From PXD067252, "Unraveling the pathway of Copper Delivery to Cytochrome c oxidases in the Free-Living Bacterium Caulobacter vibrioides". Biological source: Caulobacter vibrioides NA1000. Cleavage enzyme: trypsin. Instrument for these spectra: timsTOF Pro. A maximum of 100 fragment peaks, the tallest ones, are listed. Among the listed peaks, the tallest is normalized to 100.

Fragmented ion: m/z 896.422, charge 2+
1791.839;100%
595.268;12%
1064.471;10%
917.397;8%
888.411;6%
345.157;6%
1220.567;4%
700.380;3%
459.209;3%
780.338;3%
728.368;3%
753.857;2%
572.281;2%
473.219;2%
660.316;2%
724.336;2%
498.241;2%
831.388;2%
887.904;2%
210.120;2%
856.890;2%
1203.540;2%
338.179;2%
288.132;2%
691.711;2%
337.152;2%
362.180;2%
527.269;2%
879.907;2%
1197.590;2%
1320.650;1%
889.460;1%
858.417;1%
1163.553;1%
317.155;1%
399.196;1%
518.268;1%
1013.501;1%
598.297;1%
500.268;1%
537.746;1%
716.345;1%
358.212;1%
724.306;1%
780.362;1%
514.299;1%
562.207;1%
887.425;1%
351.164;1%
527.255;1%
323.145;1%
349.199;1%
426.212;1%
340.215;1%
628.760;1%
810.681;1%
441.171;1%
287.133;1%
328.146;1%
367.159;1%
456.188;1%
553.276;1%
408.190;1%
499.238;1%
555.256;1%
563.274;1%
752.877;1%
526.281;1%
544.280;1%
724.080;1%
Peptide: WTGQVGVFHGQPC(+57.02)YR (near certain, 99%)
Mods: carbamidomethylation on C13
Calculated mass: 1790.8311 Da
Backbone bonds with an ion: 10 of 14
From protein: Molybdopterin-synthase adenylyltransferase (moeB, A0A0H3CDC0)
Taxon: Caulobacter vibrioides
Order not fixed by the main ion series: W1-T2, G10-Q11, P12-C13, Y14-R15
Ions assigned: 338.179: y2, 595.268: y4, 780.338: y6, 917.397: y7, 459.209: y7++, 1064.471: y8, 1163.553: y9, 1220.567: y10, 660.316: y11++, 724.336: y12++, 288.132: b2, 345.157: b3, 473.219: b4, 572.281: b5, 728.368: b7, 1197.590: b11, 1203.540: y10-NH3, 456.188: b4-NH3, 555.256: b5-NH3, 858.417: b8-NH3, 498.241: b9-NH3++, 317.155: a3, 700.380: a7, 887.425: parent-H2O++, 887.904: parent-NH3++, 1791.839: parent, 287.133: int(TGQ), 323.145: int(HGQ)